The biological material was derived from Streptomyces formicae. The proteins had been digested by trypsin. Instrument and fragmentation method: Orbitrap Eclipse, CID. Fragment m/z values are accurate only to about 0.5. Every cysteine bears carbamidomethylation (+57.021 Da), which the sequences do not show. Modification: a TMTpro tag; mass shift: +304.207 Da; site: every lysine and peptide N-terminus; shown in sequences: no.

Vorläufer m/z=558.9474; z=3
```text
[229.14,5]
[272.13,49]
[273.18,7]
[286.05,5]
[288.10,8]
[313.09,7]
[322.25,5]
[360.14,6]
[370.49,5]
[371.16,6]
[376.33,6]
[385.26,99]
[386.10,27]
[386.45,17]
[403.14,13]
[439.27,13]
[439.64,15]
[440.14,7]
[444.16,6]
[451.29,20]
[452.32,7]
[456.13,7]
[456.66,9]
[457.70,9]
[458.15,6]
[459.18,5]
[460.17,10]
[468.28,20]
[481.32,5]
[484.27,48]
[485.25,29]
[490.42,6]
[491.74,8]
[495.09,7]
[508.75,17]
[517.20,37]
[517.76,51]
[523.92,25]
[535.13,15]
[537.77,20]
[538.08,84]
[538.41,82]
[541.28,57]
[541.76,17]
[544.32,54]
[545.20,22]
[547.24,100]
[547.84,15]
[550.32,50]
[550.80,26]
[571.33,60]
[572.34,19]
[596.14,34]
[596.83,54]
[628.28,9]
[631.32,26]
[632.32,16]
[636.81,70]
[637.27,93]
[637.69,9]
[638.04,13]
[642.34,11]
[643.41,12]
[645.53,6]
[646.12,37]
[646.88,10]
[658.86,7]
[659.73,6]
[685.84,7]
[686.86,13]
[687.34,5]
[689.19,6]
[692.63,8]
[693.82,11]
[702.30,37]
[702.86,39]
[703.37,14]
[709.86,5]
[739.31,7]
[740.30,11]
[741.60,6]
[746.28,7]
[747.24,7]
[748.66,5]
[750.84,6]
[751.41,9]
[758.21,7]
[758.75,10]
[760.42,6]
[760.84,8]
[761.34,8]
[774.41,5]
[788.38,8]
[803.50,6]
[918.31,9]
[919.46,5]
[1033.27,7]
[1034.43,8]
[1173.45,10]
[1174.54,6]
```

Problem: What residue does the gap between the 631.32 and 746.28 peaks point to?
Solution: The residue mass of aspartate (D) is 115.03, which matches the gap of 114.96.

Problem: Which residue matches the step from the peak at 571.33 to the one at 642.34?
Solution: The step is 71.01; alanine (A) has residue mass 71.04 and matches it.

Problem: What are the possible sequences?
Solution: YYDGDDASVLPR
Probability correct: 99%

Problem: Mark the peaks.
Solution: 272.13 y2 +PR; 385.26 y3 +L; 484.27 y4 +V; 571.33 y5 +S; 642.34 y6 +A; 468.28 b1 +Y; 631.32 b2 +Y; 746.28 b3 +D; 803.50 b4 +G; 918.31 b5 +D; 517.20 b6++ +D; 596.14 b8++ +AS; 646.12 b9++ +V; 702.30 b10++ +L; 750.84 b11++ +P; 1173.45 b8-H2O; 636.81 b9-H2O++; 386.10 y3 iso1; 572.34 y5 iso1; 919.46 b5 iso1; 1174.54 b8-H2O iso1

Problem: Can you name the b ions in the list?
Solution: b1, b2, b3, b4, b5, b6, b8, b9, b10 and b11.

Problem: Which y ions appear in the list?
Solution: y2, y3, y4, y5 and y6.

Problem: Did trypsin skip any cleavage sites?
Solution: None.